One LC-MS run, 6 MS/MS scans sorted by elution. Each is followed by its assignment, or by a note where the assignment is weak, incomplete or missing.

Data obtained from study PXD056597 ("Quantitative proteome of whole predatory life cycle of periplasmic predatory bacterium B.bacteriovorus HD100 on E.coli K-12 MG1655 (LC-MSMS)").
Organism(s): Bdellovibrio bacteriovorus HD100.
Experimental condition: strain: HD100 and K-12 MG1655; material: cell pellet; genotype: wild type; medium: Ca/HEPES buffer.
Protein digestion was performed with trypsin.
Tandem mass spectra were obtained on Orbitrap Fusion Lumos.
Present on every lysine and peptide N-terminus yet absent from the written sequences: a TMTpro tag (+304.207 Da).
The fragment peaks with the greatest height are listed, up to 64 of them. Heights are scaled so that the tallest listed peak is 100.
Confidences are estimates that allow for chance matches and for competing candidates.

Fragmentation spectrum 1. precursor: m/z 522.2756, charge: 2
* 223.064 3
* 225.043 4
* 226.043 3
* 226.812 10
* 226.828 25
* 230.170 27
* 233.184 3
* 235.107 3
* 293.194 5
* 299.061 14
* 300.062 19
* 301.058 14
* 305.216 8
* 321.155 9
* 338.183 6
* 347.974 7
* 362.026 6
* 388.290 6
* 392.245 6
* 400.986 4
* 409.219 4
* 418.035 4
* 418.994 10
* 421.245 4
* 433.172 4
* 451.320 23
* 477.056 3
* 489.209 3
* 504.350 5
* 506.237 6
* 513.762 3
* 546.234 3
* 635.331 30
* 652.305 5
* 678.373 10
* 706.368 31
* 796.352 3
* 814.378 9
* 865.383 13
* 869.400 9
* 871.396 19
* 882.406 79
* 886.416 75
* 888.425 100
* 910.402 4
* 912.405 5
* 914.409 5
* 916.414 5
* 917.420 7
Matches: unassigned
Observed mass: 1042.537 Da

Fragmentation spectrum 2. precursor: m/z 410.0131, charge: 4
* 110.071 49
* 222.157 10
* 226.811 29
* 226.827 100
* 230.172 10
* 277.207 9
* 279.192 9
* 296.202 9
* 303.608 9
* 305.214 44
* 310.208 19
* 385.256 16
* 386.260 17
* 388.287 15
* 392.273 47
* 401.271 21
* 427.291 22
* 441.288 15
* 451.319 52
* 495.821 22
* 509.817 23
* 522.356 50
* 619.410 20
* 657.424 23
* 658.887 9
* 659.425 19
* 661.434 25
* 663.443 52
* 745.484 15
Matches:
1) GSKHPAK (prob. 80%)
Observed mass: 1636.023 Da
Fragment annotation:
y1+ 451.319
y2+ 522.356
y3+ 619.410
y3++ 310.208
b3++ 441.288
b4++ 509.817
imm. H 110.071
intact tag 305.214

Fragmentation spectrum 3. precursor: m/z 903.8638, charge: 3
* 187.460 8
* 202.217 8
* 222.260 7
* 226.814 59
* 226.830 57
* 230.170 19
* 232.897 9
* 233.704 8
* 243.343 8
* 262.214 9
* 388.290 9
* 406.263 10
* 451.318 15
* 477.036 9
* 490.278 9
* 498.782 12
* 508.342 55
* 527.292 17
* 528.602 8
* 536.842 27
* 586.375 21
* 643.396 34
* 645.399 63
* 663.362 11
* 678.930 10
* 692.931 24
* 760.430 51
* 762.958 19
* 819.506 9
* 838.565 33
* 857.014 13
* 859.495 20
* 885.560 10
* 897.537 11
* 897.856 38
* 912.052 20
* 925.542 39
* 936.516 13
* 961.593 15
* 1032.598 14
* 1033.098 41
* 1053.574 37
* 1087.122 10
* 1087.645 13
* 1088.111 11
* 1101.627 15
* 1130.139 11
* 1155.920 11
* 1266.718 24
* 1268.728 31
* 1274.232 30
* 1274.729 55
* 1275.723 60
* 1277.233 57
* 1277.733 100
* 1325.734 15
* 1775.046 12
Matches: no confident match
Observed mass: 2708.570 Da

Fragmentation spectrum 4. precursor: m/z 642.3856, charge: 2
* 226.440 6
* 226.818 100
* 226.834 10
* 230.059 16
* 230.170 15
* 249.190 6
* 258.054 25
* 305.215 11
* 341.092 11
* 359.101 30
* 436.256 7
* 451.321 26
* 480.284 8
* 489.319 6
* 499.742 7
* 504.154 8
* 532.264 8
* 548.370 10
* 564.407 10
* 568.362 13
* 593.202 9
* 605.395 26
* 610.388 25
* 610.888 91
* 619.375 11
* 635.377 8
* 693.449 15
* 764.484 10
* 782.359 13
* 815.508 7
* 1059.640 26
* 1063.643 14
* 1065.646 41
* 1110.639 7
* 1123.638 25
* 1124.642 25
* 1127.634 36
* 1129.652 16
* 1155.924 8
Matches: none found
Observed mass: 1282.757 Da

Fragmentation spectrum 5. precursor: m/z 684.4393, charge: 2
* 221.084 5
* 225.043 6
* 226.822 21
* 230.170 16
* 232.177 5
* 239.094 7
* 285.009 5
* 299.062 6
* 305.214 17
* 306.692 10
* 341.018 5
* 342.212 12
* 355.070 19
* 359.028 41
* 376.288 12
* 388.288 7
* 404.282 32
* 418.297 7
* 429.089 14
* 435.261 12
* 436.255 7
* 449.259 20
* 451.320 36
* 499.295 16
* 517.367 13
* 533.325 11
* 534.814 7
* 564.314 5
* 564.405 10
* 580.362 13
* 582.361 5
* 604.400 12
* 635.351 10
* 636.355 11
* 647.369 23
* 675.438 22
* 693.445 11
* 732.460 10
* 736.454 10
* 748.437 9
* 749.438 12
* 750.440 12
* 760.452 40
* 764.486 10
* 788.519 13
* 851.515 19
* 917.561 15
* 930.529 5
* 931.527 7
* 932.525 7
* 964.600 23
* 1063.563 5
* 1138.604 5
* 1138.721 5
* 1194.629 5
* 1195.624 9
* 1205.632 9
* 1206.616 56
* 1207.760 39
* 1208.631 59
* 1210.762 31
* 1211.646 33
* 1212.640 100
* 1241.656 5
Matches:
1) VLSAIEK (prob. 90%)
Formula: C50[13C]14H112N10[15N]4O17 | Precursor error: -3.0 ppm | Cleavages seen: 6 of 6 | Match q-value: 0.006 | Observed mass: 1366.864 Da
Fragment annotation:
y1+ 451.320
y2+ 580.362
y3+ 693.445
y4+ 764.486
y5+ 851.515
y6+ 964.600
b1+ 404.282
b2+ 517.367
b3+ 604.400
b4+ 675.438
b5+ 788.519
b6+ 917.561
a1+ 376.288
intact tag 305.214

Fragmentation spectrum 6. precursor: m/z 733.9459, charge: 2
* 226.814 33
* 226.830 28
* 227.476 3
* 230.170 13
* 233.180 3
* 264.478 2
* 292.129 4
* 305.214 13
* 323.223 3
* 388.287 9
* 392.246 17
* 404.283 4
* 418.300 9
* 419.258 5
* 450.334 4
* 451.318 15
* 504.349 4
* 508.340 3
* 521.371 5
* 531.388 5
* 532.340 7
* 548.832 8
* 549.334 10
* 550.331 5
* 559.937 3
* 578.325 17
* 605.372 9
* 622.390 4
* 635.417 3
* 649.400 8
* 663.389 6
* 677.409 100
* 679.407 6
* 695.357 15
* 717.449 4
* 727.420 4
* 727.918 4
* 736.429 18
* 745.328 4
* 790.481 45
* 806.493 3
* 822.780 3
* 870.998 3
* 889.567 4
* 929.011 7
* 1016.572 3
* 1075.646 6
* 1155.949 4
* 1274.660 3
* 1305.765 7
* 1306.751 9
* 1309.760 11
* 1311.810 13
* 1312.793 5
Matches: unidentified
Observed mass: 1465.877 Da